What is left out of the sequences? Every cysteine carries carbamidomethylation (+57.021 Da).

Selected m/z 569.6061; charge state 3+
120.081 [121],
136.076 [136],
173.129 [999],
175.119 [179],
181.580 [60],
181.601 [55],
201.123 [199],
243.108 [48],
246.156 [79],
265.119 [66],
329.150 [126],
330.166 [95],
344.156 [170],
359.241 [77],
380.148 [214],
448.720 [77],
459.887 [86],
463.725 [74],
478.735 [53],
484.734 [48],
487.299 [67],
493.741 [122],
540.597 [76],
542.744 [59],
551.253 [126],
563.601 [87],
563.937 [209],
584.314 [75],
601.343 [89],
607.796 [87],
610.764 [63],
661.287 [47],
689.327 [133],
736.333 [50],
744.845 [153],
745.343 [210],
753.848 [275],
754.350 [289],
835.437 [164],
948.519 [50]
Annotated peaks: y1 = 175.119, y2 = 246.156, y3 = 359.241, y4 = 487.299, y5 = 601.343, y7 = 835.437, y8 = 948.519, y9^2 = 551.253, y10^2 = 607.796, y11^2 = 689.327, y11^3 = 459.887, y12^2 = 753.848, y13^3 = 540.597, b2 = 201.123, b3 = 330.166, y5-NH3 = 584.314, y9-NH3^2 = 542.744, y12-H2O^2 = 744.845, y12-NH3^2 = 745.343, a2 = 173.129, precursor-H2O^3 = 563.601, precursor-NH3^3 = 563.937, int NQ = 243.108, int LD(+37.95)L = 380.148, imm(F) = 120.081, imm(Y) = 136.076, y12^2 isotope = 754.350
Best hit: SLEYLDLSFNQIAR plus a calcium ion in place of two protons (+37.947 Da), site not determined
Assignment confidence: probable, 90%
From protein: Lumican (LUM, P51884)
Protein positions: 185-198
Taxon: Homo sapiens

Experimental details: The specimen is from Homo sapiens. Proteins were proteolysed with trypsin. Mass spectrometer Orbitrap Eclipse, fragmentation HCD.